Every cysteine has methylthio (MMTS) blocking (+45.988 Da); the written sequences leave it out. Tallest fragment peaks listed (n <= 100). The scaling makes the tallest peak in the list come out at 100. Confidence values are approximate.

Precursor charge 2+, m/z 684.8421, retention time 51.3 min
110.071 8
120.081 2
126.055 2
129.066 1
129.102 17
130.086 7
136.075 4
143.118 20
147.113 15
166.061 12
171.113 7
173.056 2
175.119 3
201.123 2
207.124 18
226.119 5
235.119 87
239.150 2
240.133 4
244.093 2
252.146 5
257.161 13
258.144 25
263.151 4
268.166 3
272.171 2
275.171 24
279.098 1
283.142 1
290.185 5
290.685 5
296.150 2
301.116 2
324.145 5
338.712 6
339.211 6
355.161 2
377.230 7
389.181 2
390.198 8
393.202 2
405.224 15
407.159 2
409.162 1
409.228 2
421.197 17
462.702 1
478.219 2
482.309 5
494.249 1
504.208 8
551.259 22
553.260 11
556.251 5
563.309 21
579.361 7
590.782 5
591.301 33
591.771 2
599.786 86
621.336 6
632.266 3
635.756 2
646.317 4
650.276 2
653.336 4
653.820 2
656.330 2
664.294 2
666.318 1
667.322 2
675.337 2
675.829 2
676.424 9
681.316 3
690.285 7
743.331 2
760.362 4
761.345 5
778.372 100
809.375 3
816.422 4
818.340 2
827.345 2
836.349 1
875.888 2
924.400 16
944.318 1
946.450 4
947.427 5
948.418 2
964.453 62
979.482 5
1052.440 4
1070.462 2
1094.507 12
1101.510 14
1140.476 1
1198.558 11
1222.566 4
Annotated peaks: 147.113 is y1 | 275.171 is y2 | 390.198 is y3 | 553.260 is y4 | 681.316 is y5 | 778.372 is y6 | 964.453 is y7 | 1101.510 is y8 | 551.259 is y8++ | 1198.558 is y9 | 599.786 is y9++ | 656.330 is y10++ | 171.113 is b2 | 268.166 is b3 | 405.224 is b4 | 591.301 is b5 | 816.422 is b7 | 979.482 is b8 | 1094.507 is b9 | 1222.566 is b10 | 129.102 is y1-H2O | 130.086 is y1-NH3 | 257.161 is y2-H2O | 258.144 is y2-NH3 | 664.294 is y5-NH3 | 760.362 is y6-H2O | 761.345 is y6-NH3 | 946.450 is y7-H2O | 947.427 is y7-NH3 | 590.782 is y9-H2O++ | 143.118 is a2 | 377.230 is a4 | 563.309 is a5 | 675.829 is precursor-H2O++ | 207.124 is internal PH-CO | 226.119 is internal PQ | 235.119 is internal PH | 244.093 is internal DQ | 279.098 is internal YD | 296.150 is internal HW-CO | 324.145 is internal HW | 389.181 is internal PQY | 407.159 is internal QYD | 421.197 is internal PHW | 504.208 is internal PQYD | 632.266 is internal PQYDQ | 809.375 is internal PHWPQY | 110.071 is imm H | 136.075 is imm Y
Peptide call: GLPHWPQYDQK
Match confidence: 99%
Chemical formula: C64H89N17O17; Precursor error: +5.4 ppm; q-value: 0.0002; Neutral mass: 1367.670 Da

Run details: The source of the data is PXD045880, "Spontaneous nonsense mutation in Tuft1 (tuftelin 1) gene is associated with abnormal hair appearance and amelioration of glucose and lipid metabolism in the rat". Source species: Rattus norvegicus. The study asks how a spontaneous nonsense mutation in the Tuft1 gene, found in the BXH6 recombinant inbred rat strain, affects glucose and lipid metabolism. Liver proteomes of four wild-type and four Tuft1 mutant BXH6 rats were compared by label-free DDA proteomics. The sample: strain: BXH6 recombinant inbred; material: liver; genotype: Tuft1 nonsense mutant. Proteins were subjected to digestion with trypsin. Data were collected with HCD fragmentation on Orbitrap Exploris 480.